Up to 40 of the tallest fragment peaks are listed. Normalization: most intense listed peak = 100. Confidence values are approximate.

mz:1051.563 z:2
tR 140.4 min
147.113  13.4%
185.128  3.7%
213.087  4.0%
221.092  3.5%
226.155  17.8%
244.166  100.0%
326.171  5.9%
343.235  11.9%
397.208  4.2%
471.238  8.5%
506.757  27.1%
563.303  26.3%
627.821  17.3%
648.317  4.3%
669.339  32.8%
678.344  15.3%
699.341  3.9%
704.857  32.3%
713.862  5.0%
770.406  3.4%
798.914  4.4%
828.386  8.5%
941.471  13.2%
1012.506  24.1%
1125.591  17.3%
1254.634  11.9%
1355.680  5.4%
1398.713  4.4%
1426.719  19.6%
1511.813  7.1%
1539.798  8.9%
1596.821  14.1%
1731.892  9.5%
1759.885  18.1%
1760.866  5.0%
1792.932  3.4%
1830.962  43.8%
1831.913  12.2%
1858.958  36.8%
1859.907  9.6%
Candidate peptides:
1. RVAGGEEEIAIETAIGYVPK (confidence 99%)
Elemental formula: C93H152N24O31 | Observed mass: 2101.111 Da
Fragment ions: 244.166 (y2), 1830.962 (a18), 1858.958 (b18), 669.339 (b13-H2O^2+), 704.857 (b14-H2O^2+), 506.757 (b10^2+), 563.303 (b11^2+), 1012.506 (b10), 1426.719 (b14), 1759.885 (b17), 226.155 (y2-H2O), 1125.591 (b11), 627.821 (b12^2+), 678.344 (b13^2+), 1596.821 (b16), 147.113 (y1), 941.471 (b9), 1254.634 (b12), 343.235 (y3), 1731.892 (a17), 1539.798 (b15), 828.386 (b8), 1511.813 (a15), 1355.680 (b13), 713.862 (b14^2+), 798.914 (b16^2+), 699.341 (b7), 185.128 (int IA), 221.092 (int GY), 770.406 (b15^2+)

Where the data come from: Species listed for the study: Caenorhabditis elegans and Homo sapiens. Digestion: trypsin. Fragmentation: HCD; instrument: Q Exactive HF.